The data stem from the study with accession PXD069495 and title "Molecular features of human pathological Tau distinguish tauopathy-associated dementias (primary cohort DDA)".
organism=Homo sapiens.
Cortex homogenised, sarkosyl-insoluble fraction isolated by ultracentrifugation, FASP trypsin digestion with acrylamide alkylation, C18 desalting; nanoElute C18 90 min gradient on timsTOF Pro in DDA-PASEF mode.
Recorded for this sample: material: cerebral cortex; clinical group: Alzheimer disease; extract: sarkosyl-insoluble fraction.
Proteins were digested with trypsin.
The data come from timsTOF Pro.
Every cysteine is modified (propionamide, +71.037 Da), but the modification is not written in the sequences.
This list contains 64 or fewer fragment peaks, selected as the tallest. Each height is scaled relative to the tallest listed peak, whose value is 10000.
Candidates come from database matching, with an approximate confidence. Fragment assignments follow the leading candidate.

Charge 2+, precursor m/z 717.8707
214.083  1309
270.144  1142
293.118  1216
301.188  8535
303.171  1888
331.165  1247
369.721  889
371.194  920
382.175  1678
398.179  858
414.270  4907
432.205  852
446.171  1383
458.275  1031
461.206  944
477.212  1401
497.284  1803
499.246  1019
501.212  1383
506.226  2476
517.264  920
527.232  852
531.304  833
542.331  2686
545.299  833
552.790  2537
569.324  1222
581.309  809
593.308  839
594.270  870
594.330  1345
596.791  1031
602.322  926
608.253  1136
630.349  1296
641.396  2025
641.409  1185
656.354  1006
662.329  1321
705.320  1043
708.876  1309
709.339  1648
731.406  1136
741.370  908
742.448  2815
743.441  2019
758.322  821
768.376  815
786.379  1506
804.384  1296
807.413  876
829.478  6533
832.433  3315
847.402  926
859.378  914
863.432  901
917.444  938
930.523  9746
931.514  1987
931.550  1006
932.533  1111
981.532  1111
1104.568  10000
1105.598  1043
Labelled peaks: [(301.188, "y3"), (414.270, "y4"), (542.331, "y5"), (641.396, "y6"), (742.448, "y7"), (829.478, "y8"), (930.523, "y9"), (1104.568, "y10"), (552.790, "y10²⁺"), (602.322, "y11²⁺"), (331.165, "b4"), (593.308, "y11-H2O²⁺"), (214.083, "b3-H2O")]
Peptide call: SSGVCTSTVQLPGK (prob. 99%)
Chemical formula: C59H103N17O22S; Mass error: +5.9 ppm; Share of listed intensity explained: 47%; Bond coverage: 9 of 13; From protein: Retinol dehydrogenase 11 (RDH11, Q8TC12); Neutral mass: 1433.727 Da; Specificity: one end was not made by the enzyme; Residues whose order the peaks leave open: S1-G3, P12-K14